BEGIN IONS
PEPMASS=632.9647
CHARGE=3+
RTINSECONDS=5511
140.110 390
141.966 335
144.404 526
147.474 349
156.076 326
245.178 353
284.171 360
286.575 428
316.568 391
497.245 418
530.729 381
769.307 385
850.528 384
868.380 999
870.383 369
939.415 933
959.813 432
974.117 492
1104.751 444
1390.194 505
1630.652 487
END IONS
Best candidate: (-17.03)-QYLDHEVALSEDMVHK
How sure: probable, 90%
Modified residues: cyclisation to pyroglutamate on the N-terminus; Elemental formula: C83H125N21O28S; Calculated monoisotopic mass: 1895.8724 Da; Error: -0.0 ppm; Backbone bonds with an ion: 4 of 15; Protein: Reticulon (rtn4a, A0A671YGD4); Protein's organism: Sparus aurata; Precursor neutral mass: 1895.872 Da; Residues whose order the peaks leave open: Q1-E6, L9-V14, H15-K16
Annotated peaks: b7 = 868.380, b8 = 939.415, y4-NH3 = 497.245, b6 = 769.307, y2 = 284.171

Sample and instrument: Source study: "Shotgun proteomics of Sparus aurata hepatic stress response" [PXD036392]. Sampled organism(s): Sparus aurata. Label-free shotgun proteomics of gilthead seabream liver to characterise the hepatic stress response. Three separate trials (overcrowding, repeated net handling with air exposure, and hypoxia) each compared a control group with a challenged group in triplicate tanks, with two fish sampled per tank. For digestion, trypsin was used. Source instrument: Q Exactive.